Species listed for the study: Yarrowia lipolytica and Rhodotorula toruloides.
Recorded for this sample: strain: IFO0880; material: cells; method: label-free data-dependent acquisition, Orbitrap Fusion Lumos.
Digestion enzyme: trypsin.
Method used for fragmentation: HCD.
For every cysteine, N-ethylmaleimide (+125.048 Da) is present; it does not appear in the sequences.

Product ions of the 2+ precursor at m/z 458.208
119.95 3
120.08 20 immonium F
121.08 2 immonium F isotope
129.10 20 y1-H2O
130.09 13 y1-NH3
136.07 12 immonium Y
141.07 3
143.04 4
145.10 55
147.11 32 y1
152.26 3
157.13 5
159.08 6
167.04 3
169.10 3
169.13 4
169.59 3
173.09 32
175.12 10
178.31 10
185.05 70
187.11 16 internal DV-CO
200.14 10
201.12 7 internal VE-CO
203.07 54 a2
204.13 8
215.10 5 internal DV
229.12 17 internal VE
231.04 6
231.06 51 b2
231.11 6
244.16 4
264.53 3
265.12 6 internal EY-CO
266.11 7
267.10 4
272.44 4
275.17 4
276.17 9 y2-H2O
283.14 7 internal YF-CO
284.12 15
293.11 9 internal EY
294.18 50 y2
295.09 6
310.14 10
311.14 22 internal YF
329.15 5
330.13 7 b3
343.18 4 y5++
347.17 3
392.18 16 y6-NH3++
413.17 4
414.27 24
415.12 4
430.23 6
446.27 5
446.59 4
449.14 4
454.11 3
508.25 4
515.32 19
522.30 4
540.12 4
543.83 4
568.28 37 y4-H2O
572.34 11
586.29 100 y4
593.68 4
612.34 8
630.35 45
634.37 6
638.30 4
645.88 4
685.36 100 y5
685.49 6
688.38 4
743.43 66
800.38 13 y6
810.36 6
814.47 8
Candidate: DDVEYFK
Assignment confidence: 95%
Modified residues: none | Molecular formula: C42H58N8O15 | Monoisotopic mass: 914.4022 Da | Share of listed intensity explained: 53% | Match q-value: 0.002 | Precursor neutral mass: 914.401 Da | Order taken from the database: E4-Y5